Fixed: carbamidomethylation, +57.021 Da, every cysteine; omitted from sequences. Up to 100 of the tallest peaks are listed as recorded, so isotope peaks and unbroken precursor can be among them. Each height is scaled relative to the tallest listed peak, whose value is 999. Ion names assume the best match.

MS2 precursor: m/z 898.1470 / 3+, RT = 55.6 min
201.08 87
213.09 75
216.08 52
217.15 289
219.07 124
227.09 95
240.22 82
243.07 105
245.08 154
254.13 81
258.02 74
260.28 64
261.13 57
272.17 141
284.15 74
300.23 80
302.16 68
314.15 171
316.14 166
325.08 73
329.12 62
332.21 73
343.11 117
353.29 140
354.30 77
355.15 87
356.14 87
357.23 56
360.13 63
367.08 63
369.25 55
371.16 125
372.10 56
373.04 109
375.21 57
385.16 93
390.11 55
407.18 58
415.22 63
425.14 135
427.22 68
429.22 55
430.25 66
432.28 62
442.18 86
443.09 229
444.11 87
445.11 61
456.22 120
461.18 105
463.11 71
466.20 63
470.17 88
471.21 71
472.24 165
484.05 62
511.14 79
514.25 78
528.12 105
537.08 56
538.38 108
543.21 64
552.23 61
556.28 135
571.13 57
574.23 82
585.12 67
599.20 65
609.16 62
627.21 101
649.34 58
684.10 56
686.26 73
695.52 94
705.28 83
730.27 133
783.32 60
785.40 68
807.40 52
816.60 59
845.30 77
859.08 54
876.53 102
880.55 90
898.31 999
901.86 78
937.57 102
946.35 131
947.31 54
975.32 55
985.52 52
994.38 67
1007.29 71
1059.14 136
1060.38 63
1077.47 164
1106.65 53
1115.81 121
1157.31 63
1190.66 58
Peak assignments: 217.15 = a2+, 245.08 = b2+, 260.28 = y2+, 316.14 = b3+, 415.22 = y4-NH3+, 432.28 = y4+, 463.11 = b4+, 705.28 = b6+, 876.53 = y8+, 937.57 = y18++, 1059.14 = y20++, 1115.81 = y21++, 1190.66 = y11+
First choice: MLAM(ox)LENAGLITLDSKVETVDATLK
How sure: likely
Close rivals: M(ox)LAMLENAGLITLDSKVETVDATLK [long shot]
Same sequence; the site is what is uncertain.
Protein match: Methionine-binding lipoprotein MetQ (metQ, O32167); Location: 145-169; Measured neutral mass: 2691.419 Da

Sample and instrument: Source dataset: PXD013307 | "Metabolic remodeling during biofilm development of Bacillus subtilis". Sample from Bacillus subtilis subsp. subtilis NCIB 3610 = ATCC 6051 = DSM 10. Conditions of this sample: strain: NCIB 3610; material: pellicle biofilm cells; time: 28 h. Peptides were produced with trypsin as the protease. For these spectra the fragmentation method was HCD. Fragment tolerance: 0.5 m/z.